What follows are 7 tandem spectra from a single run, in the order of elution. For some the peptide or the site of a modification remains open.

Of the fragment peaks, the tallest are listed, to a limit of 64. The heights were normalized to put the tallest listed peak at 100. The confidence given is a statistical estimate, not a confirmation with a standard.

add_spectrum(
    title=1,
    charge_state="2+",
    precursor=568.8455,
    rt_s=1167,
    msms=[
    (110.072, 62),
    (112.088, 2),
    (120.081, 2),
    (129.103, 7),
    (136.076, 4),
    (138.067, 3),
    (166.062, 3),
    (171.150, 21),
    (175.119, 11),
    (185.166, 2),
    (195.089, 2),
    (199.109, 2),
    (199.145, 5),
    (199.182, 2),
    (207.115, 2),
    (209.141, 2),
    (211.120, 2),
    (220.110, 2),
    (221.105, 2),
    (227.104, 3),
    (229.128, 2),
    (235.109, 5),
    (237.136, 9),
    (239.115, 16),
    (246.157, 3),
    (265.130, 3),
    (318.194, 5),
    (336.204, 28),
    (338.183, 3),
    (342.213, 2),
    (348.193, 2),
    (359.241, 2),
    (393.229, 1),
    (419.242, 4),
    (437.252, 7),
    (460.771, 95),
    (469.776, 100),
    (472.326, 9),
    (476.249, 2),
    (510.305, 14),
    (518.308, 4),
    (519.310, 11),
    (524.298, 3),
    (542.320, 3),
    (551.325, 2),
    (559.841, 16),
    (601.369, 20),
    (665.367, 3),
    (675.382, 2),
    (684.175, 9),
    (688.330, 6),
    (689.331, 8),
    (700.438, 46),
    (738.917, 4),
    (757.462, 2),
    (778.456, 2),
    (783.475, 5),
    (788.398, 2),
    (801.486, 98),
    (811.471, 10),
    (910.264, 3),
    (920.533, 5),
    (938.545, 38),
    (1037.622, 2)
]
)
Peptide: VVHTVELLAR, 99%
Modified residues: none; Precursor error: +4.5 ppm
Peak labels: 110.072 -> imm. H, 112.088 -> imm. R-NH3, 171.150 -> a2, 175.119 -> y1, 199.145 -> b2, 209.141 -> int VH-CO, 211.120 -> int HT-CO, 221.105 -> int HT-H2O, 229.128 -> y2-NH3, 237.136 -> int VH, 239.115 -> int HT, 246.157 -> y2, 318.194 -> b3-H2O, 336.204 -> b3, 338.183 -> int VHT, 342.213 -> y3-NH3, 359.241 -> y3, 419.242 -> b4-H2O, 437.252 -> b4, 460.771 -> y8-H2O^2, 469.776 -> y8^2, 472.326 -> y4, 510.305 -> y9-H2O^2, 518.308 -> b5-H2O, 519.310 -> y9^2, 559.841 -> parent-H2O^2, 601.369 -> y5, 665.367 -> b6, 700.438 -> y6, 778.456 -> b7, 783.475 -> y7-H2O, 801.486 -> y7, 920.533 -> y8-H2O, 938.545 -> y8, 1037.622 -> y9

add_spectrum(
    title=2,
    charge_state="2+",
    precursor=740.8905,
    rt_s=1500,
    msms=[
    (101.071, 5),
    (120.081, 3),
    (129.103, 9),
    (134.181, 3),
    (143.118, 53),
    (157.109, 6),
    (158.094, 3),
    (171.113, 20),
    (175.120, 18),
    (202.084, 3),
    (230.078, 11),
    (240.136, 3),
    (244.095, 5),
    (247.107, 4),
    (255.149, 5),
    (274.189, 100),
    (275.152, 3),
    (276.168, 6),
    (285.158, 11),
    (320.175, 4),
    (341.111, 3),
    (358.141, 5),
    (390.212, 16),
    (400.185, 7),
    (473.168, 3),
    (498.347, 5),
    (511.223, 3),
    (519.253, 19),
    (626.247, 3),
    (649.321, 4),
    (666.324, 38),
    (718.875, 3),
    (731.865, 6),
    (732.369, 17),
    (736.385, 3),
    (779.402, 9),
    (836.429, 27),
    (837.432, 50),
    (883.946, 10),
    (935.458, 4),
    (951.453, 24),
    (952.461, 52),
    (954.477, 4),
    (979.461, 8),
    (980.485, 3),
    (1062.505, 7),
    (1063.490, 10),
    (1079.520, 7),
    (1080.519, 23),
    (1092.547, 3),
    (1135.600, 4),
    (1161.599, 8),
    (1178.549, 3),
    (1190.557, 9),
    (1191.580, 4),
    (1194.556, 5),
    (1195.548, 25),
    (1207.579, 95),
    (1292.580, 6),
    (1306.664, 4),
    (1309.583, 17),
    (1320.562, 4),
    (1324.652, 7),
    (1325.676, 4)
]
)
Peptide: RYPTAFGGELDVR, 90%
Modified residues: none; Precursor error: +13.1 ppm
Peak labels: 120.081 -> imm. F, 157.109 -> y1-H2O, 158.094 -> y1-NH3, 175.120 -> y1, 244.095 -> int GGE, 274.189 -> y2, 320.175 -> b2, 731.865 -> parent-H2O^2, 732.369 -> parent-NH3^2, 736.385 -> b6, 979.461 -> b9, 1092.547 -> b10, 1161.599 -> y11, 1190.557 -> b11-NH3, 1207.579 -> b11, 1306.664 -> b12, 1324.652 -> y12
Probably co-isolated: GINDQDGIFENTR/2 at m/z 739.85, with 171.113 -> b2, 276.168 -> y2, 285.158 -> b3, 390.212 -> y3, 400.185 -> b4, 519.253 -> y4, 666.324 -> y5, 779.402 -> y6, 836.429 -> y7, 951.453 -> y8, 1079.520 -> y9

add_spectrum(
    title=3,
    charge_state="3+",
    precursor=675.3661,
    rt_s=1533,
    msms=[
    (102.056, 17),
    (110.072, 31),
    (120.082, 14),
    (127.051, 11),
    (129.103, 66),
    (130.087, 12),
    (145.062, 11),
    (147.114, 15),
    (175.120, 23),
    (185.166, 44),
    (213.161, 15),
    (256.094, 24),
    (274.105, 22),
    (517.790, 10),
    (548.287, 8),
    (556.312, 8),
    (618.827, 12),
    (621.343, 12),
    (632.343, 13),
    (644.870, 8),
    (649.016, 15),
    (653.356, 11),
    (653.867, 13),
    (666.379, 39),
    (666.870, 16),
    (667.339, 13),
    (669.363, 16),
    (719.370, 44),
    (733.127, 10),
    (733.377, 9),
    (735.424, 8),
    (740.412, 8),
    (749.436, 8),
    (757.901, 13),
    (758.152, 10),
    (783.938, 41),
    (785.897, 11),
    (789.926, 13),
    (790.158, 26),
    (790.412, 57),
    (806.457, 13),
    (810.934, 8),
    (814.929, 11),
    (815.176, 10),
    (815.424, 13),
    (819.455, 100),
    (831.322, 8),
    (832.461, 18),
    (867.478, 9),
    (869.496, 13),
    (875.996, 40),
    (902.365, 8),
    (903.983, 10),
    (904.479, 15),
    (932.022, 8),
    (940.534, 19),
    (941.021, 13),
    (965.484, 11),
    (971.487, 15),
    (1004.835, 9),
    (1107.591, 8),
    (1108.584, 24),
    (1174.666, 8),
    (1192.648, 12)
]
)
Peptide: GSELASYRLSKISETLNR, 99%
Modified residues: none; Precursor error: +3.3 ppm
Peak labels: 102.056 -> imm. E, 127.051 -> b2-H2O, 145.062 -> b2, 175.120 -> y1, 256.094 -> b3-H2O, 274.105 -> b3, 632.343 -> y5, 653.356 -> b12^2, 669.363 -> parent-H2O^3, 719.370 -> y6, 740.412 -> y12^2, 783.938 -> y13^2, 810.934 -> y14-NH3^2, 815.424 -> y7-NH3, 819.455 -> y14^2, 832.461 -> y7, 867.478 -> y15-NH3^2, 875.996 -> y15^2, 932.022 -> y16-NH3^2, 940.534 -> y16^2, 1192.648 -> b11

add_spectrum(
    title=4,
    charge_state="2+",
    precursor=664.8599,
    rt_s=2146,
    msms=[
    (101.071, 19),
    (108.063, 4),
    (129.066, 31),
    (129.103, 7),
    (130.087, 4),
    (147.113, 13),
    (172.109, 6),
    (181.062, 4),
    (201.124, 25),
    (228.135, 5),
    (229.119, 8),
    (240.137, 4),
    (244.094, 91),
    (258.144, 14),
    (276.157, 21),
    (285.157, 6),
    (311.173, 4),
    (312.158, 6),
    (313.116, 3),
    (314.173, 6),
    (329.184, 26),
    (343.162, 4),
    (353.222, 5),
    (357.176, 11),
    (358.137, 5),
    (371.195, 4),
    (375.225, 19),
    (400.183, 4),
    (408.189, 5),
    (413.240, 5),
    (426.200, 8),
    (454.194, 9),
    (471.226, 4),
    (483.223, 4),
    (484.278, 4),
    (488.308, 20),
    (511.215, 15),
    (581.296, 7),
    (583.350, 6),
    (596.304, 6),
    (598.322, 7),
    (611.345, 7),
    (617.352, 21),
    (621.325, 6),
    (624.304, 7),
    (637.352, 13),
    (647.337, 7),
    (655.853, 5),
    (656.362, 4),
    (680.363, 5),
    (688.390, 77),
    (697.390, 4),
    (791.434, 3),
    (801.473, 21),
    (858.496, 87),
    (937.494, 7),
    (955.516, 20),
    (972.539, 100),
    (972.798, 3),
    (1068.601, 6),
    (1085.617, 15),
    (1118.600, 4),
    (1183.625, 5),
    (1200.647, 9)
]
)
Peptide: GADLNGLAELVEK, 99%
Modified residues: none; Precursor error: +5.2 ppm
Peak labels: 101.071 -> a2, 129.066 -> b2, 129.103 -> y1-H2O, 130.087 -> y1-NH3, 147.113 -> y1, 201.124 -> int DL-CO, 228.135 -> int LN, 229.119 -> int DL, 244.094 -> b3, 258.144 -> y2-H2O, 276.157 -> y2, 285.157 -> int LNG, 314.173 -> int LAE, 329.184 -> a4, 343.162 -> int DLN, 357.176 -> b4, 371.195 -> int GLAE, 375.225 -> y3, 400.183 -> int DLNG, 413.240 -> int AELV, 454.194 -> b5-NH3, 471.226 -> b5, 488.308 -> y4, 511.215 -> b6-NH3, 617.352 -> y5, 624.304 -> b7-NH3, 655.853 -> parent-H2O^2, 688.390 -> y6, 801.473 -> y7, 858.496 -> y8, 955.516 -> y9-NH3, 972.539 -> y9, 1068.601 -> y10-NH3, 1085.617 -> y10, 1183.625 -> y11-NH3, 1200.647 -> y11

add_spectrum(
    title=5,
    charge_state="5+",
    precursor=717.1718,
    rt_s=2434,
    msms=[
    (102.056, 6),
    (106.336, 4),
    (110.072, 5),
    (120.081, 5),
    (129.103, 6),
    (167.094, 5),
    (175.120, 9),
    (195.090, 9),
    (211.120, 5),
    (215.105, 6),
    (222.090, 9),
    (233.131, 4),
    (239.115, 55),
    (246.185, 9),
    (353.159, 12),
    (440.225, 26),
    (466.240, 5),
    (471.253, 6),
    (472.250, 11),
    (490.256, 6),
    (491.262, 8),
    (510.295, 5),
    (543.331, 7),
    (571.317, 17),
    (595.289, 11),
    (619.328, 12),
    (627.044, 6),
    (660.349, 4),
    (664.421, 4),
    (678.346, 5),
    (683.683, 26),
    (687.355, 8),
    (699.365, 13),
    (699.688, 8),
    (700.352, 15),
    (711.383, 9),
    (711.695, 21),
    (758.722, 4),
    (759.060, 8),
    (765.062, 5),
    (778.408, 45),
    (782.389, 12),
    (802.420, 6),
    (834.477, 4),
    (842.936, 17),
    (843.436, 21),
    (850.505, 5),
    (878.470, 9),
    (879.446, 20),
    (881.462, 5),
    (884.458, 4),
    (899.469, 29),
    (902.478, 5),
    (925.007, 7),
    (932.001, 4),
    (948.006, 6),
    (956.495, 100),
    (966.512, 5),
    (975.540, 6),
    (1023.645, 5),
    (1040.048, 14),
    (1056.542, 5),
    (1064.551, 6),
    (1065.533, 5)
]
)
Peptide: VDLSMIKPGDSVNVLGSHHGFTLLGGAPYAEMLR, 60%; something else, 40%
Peak labels: 102.056 -> imm. E, 110.072 -> imm. H, 120.081 -> imm. F, 175.120 -> y1, 215.105 -> b2, 440.225 -> y7^2, 619.328 -> y5, 782.389 -> y6, 802.420 -> b23^3, 879.446 -> y7, 1056.542 -> b10

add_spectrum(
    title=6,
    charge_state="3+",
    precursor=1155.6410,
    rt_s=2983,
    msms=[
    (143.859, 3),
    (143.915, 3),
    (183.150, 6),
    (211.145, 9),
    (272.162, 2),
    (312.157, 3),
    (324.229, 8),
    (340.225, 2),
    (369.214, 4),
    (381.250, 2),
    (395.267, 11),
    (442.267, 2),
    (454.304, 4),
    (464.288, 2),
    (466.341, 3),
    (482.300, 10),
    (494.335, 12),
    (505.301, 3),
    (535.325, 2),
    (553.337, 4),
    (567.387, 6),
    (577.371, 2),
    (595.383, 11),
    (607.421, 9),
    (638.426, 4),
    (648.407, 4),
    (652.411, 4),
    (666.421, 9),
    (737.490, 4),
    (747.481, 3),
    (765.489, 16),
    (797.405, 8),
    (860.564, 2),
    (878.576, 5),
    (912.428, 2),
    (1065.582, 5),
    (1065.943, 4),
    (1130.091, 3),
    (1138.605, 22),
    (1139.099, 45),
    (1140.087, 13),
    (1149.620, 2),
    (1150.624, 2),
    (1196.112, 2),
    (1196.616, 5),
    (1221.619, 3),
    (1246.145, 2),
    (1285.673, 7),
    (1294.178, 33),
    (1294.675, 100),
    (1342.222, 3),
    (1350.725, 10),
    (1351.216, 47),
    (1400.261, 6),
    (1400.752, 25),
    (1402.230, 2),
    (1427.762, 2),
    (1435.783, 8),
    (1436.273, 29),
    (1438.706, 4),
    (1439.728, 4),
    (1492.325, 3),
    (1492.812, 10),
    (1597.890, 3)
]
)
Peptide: TGLPLLAVLPVDPELAKLADAGRIEDYEGTSLK, 90%
Modified residues: none; Precursor error: +5.7 ppm
Peak labels: 272.162 -> b3, 312.157 -> int PVD, 324.229 -> int LPL, 369.214 -> b4, 381.250 -> int GLPL, 395.267 -> int PLLA, 442.267 -> int ELAK, 454.304 -> a5, 464.288 -> b5-H2O, 482.300 -> b5, 494.335 -> int PLLAV, 505.301 -> y5, 567.387 -> a6, 577.371 -> b6-H2O, 595.383 -> b6, 607.421 -> int PLLAVL, 638.426 -> a7, 648.407 -> b7-H2O, 652.411 -> int PELAKL, 666.421 -> b7, 747.481 -> b8-H2O, 765.489 -> b8, 797.405 -> y7, 860.564 -> b9-H2O, 878.576 -> b9, 912.428 -> y8, 1130.091 -> y21-NH3^2, 1138.605 -> y21^2, 1139.099 -> y21^2 isotope, 1149.620 -> parent-H2O^3, 1196.112 -> y22^2, 1196.616 -> y22^2 isotope, 1285.673 -> y24-NH3^2, 1294.178 -> y24^2, 1342.222 -> y25-NH3^2, 1350.725 -> y25^2, 1400.261 -> y26^2, 1435.783 -> y27^2, 1438.706 -> y13, 1492.325 -> y28^2

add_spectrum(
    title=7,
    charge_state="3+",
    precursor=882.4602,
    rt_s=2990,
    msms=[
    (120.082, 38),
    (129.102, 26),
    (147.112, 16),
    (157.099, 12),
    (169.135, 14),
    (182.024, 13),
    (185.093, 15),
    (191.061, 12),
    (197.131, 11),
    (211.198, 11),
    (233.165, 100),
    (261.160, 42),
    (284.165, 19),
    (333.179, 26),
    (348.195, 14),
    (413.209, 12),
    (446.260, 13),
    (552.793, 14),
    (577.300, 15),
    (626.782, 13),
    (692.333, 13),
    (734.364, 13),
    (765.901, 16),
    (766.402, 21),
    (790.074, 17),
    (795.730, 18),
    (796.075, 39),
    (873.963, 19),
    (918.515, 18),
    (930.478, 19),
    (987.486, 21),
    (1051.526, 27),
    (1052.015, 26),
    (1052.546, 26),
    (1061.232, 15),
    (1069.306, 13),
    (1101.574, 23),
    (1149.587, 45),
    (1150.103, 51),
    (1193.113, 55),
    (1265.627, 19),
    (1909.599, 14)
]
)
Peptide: FISPVELDVDKHAFEILDMIGEK, 99%
Modified residues: none; Precursor error: +4.9 ppm
Peak labels: 120.082 -> imm. F, 129.102 -> y1-H2O, 147.112 -> y1, 157.099 -> int SP-CO, 185.093 -> int SP, 233.165 -> a2, 261.160 -> b2, 333.179 -> y3, 348.195 -> b3, 446.260 -> y4, 577.300 -> y5, 692.333 -> y6, 765.901 -> y13^2, 766.402 -> y13^2 isotope, 930.478 -> y16^2, 1051.526 -> y18^2, 1149.587 -> y20^2, 1193.113 -> y21^2, 1265.627 -> y11

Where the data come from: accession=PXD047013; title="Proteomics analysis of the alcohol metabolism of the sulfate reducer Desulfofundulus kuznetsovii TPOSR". Sample organism: Desulfofundulus sp. TPOSR. The study asks which enzymes a newly isolated thermophilic sulfate reducer uses to oxidise methanol, since its methyl transferase operon is incomplete. Cells were grown with sulfate and methanol, ethanol or lactate as electron donor, in medium with or without cobalt and vitamin B12, and whole-cell proteomes were compared by label-free quantification. Sample details: strain: TPOSR (DSM 110707); genome: GCF_011393055.1; material: cells; treatment: lactate (20 mM) as electron donor; time: mid-exponential phase. The digestion used trypsin. Data were collected with HCD fragmentation on Orbitrap Exploris 480.